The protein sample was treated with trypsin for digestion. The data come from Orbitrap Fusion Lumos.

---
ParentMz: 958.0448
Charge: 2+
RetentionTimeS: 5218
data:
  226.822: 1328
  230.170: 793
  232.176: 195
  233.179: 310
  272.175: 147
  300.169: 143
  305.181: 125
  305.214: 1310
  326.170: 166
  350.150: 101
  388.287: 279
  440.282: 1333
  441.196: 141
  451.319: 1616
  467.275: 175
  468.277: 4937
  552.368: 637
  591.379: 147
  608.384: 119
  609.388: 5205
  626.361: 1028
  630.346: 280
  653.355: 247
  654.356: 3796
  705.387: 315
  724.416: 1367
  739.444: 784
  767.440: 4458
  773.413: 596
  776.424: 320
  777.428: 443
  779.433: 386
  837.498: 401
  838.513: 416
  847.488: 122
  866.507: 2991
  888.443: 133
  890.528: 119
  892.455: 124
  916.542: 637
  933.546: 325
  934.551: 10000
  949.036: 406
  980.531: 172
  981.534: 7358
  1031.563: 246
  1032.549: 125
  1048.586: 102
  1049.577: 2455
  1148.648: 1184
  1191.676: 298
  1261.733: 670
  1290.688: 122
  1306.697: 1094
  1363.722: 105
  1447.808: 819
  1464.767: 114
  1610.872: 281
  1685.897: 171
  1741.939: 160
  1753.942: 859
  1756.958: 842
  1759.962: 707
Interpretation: [TMTpro]-YWLVDPLDGTK[TMTpro]
Posterior probability: 99%
Molecular formula: C78[13C]14H141N15[15N]4O24
Calculated mass: 1914.0748 Da
Neutral mass: 1914.075 Da
Peaks accounted for: 934.551: y6, 981.534: b5, 609.388: y3, 468.277: b1, 767.440: b3, 654.356: b2, 866.507: b4, 1049.577: y7, 451.319: y1, 724.416: y4, 440.282: a1, 305.214: intact tag, 1148.648: y8, 1306.697: b8, 626.361: a2, 1447.808: y10, 739.444: a3, 1261.733: y9, 916.542: y6-18, 552.368: y2, 838.513: a4, 949.036: precursor-18^2, 837.498: y5, 1191.676: b7, 1031.563: y7-18, 326.170: int. DPL, 591.379: y3-18, 272.175: int. WL-28, 300.169: int. WL, 441.196: int. DPLD, 1032.549: y7-17, 1464.767: b10, 1363.722: b9